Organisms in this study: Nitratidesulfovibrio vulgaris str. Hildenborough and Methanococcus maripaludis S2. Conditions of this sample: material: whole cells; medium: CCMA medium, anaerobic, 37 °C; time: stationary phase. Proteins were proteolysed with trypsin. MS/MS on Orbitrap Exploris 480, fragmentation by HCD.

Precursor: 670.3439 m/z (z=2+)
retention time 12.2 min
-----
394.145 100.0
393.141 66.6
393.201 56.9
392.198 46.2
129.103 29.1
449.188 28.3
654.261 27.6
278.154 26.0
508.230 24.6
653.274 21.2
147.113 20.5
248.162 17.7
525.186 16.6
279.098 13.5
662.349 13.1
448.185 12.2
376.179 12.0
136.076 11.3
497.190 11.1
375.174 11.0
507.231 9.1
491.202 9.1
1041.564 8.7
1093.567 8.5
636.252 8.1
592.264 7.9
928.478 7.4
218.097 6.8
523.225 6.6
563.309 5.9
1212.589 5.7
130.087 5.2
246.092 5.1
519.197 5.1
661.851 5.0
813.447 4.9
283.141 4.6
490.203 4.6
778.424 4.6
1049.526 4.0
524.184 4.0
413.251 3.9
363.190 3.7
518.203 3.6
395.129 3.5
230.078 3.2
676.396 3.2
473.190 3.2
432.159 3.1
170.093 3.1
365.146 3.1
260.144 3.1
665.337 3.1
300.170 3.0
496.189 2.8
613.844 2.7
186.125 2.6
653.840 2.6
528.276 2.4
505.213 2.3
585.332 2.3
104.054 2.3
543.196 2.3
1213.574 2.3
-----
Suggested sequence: KYENEVLETSK - toss-up, 60%; or anything else - toss-up, 40%
Precursor neutral mass: 1338.673 Da
Assigned peaks: 129.103 y1-18, 130.087 y1-17, 136.076 Imm-Y, 147.113 y1, 676.396 y6